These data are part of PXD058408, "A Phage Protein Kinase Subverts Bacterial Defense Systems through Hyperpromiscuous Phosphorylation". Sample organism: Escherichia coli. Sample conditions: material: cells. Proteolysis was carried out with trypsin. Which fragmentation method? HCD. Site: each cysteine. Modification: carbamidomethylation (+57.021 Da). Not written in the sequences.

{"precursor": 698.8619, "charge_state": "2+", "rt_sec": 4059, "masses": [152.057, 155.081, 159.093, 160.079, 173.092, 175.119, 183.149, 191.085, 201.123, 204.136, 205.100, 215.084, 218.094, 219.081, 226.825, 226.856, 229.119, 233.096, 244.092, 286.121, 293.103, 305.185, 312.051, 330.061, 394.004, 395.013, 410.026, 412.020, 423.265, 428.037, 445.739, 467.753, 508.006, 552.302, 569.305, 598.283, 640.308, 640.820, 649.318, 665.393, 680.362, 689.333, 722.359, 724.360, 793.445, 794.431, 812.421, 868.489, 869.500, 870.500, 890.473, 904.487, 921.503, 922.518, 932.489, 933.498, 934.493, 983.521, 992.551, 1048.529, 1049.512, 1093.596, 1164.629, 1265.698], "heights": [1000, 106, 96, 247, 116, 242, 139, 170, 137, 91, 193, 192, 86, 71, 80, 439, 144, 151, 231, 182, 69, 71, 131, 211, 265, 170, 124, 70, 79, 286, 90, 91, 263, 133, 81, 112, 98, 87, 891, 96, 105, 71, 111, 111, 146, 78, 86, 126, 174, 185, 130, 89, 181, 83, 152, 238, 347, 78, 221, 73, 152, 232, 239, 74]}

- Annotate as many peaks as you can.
  423.27: y3 +YLK
552.30: y4 +E
665.39: y5 +L
793.45: y6 +Q
921.50: y7 +Q
992.55: y8 +A
1093.60: y9 +T
1164.63: y10 +A
1265.70: y11 +T
233.10: b2 +MT
904.49: y7-NH3
215.08: b2-H2O
286.12: b3-H2O
205.10: a2

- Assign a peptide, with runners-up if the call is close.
  1) MTATAQQLEYLK [almost certain, 99%]

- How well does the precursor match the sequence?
  A theoretical m/z of 698.8607 puts the error at +1.7 ppm.